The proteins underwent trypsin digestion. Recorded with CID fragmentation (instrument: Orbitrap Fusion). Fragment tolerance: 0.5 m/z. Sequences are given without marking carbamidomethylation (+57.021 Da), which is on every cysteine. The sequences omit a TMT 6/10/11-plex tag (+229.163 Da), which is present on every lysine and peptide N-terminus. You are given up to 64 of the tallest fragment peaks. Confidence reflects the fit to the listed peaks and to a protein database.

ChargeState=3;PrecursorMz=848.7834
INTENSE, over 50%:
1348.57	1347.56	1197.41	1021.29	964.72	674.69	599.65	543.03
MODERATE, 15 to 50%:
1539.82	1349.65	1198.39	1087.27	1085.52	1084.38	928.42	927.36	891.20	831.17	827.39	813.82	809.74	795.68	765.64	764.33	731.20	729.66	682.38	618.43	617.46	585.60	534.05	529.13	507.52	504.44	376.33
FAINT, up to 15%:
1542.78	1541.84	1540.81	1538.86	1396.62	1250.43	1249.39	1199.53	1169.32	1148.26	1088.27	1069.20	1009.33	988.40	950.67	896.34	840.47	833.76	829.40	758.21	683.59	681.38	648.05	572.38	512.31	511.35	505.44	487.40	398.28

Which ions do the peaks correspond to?
376.33 y1
504.44 y2
505.44 y2 13C
543.03 b9²⁺
572.38 b3
599.65 b10²⁺
617.46 y3
618.43 y3 13C
648.05 b11²⁺
729.66 b12²⁺
731.20 y9²⁺
758.21 b5
764.33 y4
809.74 y11²⁺ or b13²⁺
829.40 b6
891.20 b14²⁺
927.36 y5
928.42 y5 13C
964.72 b15²⁺
1021.29 b16²⁺
1084.38 b9
1085.52 b17²⁺
1087.27 y6
1088.27 y6 13C
1197.41 b10
1198.39 b10 13C
1250.43 y7
1347.56 y8
1348.57 y8 13C

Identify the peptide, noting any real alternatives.
RADGEAPSALPYCYFLQK
ID confidence: firm

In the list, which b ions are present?
b3, b5, b6, b9, b10, b11, b12, b14, b15, b16 and b17.

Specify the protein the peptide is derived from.
Isoform 2 of Elongation factor 1-delta (EEF1D, P29692-2), residues 293 to 310.